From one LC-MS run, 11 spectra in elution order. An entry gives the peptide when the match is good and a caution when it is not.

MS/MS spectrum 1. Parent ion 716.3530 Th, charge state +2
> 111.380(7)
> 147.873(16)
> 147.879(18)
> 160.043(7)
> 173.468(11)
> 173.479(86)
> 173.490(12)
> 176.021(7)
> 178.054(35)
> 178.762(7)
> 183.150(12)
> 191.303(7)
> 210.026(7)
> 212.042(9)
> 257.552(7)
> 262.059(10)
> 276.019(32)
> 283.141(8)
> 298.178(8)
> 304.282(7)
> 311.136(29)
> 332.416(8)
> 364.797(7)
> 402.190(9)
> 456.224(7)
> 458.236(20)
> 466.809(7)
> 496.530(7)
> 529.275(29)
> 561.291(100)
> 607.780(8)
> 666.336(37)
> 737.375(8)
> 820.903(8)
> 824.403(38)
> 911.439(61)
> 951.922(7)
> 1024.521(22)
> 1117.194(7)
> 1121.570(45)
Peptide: no confident match

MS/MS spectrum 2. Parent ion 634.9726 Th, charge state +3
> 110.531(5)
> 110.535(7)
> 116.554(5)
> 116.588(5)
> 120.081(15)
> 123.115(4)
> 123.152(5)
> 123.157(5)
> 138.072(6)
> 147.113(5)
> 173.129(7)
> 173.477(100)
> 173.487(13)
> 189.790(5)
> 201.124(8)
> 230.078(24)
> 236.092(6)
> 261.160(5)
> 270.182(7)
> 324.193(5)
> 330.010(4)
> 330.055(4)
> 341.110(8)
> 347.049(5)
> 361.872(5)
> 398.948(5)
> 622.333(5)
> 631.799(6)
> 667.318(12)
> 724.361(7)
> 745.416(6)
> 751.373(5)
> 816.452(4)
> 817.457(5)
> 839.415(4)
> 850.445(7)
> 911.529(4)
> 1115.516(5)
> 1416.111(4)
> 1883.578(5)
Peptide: DNAGVIAFNDTHDIC[Carbamidomethyl]IK
Reliability: 90%
Peak assignments: Imm-F (120.081); y1 (147.113); b2 (230.078); internal GVI (270.182); b4-17 (341.110); y10^2+ (631.799); y11^2+ (667.318); y9 (1115.516)

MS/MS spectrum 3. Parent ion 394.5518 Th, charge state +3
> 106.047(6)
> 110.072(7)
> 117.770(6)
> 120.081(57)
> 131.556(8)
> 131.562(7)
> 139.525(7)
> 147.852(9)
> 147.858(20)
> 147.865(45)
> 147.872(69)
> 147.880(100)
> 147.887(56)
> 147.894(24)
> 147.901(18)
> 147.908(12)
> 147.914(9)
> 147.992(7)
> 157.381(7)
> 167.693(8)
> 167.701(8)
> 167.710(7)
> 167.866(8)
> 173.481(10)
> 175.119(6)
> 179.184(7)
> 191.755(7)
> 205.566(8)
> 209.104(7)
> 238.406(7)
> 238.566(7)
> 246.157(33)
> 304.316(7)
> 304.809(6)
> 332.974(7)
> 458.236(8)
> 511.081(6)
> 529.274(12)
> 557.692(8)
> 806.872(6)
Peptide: FAILAHAPDAR
Reliability: 55%
Peak assignments: Imm-H (110.072); Imm-F (120.081); y1 (175.119); y2 (246.157); y4 (458.236); y5 (529.274)

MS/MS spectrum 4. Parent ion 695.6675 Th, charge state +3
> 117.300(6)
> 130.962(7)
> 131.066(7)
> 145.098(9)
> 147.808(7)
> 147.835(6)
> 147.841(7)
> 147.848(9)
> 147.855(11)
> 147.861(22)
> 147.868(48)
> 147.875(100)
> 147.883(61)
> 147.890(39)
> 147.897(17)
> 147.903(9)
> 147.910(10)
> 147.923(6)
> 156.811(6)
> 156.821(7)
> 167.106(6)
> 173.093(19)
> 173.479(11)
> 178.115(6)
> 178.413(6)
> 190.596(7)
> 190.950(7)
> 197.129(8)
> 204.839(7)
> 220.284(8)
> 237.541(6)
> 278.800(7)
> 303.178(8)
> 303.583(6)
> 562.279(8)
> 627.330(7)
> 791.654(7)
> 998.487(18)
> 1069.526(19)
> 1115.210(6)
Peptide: TALDAGC[Carbamidomethyl]EVVAGEIHGMAQR
Reliability: 90%
Peak assignments: a2 (145.098); b2 (173.093); y2 (303.178); y5 (562.279); y9 (998.487); y10 (1069.526)

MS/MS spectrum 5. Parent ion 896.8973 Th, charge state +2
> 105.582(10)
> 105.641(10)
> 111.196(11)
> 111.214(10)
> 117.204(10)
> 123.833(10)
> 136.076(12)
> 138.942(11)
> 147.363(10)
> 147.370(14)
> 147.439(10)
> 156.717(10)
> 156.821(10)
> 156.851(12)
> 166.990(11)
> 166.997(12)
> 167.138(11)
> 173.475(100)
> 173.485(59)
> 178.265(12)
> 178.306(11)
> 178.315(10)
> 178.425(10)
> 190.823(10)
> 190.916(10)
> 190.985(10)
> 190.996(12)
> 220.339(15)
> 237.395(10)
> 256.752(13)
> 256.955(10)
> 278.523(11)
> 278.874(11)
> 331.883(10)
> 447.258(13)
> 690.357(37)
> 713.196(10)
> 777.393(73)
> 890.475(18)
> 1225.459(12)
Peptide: unidentified

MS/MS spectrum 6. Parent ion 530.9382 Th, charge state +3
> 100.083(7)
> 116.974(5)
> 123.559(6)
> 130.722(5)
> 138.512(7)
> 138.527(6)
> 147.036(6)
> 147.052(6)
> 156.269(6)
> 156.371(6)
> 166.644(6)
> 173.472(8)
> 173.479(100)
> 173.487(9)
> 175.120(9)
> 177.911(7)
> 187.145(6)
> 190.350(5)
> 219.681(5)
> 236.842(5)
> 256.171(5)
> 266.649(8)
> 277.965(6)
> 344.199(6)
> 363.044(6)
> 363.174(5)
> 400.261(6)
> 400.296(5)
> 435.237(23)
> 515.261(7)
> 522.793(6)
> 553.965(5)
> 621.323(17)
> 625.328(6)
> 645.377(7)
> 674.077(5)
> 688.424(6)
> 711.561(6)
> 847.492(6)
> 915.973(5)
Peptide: GPSTPFVMELPPYR
Reliability: 90%
Peak assignments: y1 (175.120); y4^2+ (266.649); y3 (435.237); y4-17 (515.261); y5 (645.377)

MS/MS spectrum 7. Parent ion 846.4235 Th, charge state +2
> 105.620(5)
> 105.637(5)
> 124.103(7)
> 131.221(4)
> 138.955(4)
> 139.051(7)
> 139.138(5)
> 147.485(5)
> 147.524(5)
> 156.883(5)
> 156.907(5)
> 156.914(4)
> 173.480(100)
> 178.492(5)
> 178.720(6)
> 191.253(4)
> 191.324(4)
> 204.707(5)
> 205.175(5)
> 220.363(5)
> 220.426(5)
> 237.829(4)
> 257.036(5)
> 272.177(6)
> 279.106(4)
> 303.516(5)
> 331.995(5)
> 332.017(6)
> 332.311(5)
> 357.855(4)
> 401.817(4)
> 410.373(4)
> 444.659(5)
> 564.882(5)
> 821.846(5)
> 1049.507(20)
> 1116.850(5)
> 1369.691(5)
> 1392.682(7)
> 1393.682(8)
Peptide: WIETISSQWTDGIR
Reliability: 55%
Peak assignments: a2 (272.177); y9 (1049.507); y12 (1392.682); y12 iso1 (1393.682)

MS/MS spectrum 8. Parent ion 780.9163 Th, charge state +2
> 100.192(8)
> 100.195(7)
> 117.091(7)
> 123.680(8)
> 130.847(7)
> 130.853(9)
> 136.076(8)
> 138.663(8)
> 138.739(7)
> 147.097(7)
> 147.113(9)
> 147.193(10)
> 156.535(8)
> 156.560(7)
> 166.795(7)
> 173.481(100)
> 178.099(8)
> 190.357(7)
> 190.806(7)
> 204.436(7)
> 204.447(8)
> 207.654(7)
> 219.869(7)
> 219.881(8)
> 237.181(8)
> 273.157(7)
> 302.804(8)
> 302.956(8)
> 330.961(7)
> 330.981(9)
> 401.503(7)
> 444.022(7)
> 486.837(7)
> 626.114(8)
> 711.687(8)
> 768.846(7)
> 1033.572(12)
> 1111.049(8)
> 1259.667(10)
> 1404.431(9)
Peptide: no confident match

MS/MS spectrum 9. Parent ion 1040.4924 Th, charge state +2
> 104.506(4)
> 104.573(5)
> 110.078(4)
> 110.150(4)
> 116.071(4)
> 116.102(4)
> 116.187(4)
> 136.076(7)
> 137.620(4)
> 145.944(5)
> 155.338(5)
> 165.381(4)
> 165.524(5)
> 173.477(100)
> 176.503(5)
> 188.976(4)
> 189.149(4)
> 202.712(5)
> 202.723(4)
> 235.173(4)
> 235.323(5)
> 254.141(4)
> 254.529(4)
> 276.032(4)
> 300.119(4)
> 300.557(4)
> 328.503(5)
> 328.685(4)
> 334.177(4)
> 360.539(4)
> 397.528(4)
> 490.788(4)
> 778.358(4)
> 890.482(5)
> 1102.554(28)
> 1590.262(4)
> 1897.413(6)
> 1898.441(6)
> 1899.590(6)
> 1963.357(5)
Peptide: unassigned

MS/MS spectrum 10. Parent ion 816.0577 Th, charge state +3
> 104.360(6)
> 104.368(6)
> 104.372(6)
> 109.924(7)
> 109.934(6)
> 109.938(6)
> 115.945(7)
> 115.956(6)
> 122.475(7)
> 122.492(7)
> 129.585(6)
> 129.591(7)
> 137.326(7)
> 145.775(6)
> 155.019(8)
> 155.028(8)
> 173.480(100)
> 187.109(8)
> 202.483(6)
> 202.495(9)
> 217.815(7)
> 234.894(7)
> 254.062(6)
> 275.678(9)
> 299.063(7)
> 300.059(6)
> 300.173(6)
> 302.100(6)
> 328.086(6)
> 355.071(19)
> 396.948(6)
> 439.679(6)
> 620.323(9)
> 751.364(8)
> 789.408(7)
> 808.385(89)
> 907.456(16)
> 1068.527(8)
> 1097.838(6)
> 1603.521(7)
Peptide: DVPVLNDATLEDADAVGMTALC[Carbamidomethyl]R
Reliability: 60%
Peak assignments: a2 (187.109); internal DAD (302.100); y5 (620.323); y6 (751.364); y7 (808.385); y8 (907.456)

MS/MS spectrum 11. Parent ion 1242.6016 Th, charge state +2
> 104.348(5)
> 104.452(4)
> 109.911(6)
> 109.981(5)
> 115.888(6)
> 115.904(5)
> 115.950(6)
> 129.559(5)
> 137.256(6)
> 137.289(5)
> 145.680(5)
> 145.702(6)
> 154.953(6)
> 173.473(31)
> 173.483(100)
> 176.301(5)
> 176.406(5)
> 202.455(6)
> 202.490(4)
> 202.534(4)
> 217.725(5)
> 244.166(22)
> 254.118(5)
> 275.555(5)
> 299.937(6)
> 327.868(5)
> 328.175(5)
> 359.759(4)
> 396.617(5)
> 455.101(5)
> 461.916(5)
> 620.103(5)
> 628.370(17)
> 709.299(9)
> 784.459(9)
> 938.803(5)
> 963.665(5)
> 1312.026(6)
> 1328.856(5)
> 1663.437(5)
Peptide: DGFGFNAATGEYEDLIGVGVIDPK
Reliability: 60%
Peak assignments: y2 (244.166); y6 (628.370); b7 (709.299); y8 (784.459)

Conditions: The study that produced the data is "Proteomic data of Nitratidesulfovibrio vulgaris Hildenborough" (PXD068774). The biological source of the sample is Nitratidesulfovibrio vulgaris str. Hildenborough. The study examines how the sulfonamide antibiotic sulfamethoxazole (SMX) affects the physiology and proteome of the sulfate-reducing bacterium Nitratidesulfovibrio vulgaris Hildenborough, which transforms SMX anaerobically. Triplicate cultures grown on hydrogen plus acetate with sulfate, with or without 100 µM SMX, and SMX cultures grown with lactate and sulfate were harvested in stationary phase for label-free shotgun proteomics. The sample: strain: Hildenborough DSM 644; material: whole cell pellet; treatment: no sulfamethoxazole; dose: 0 µM; medium: hydrogen, acetate, sulfate; time: day 31, late stationary phase; extract: tryptic digest of crude extract. Protease for the digest: trypsin. Run on Orbitrap Fusion, fragmented with HCD.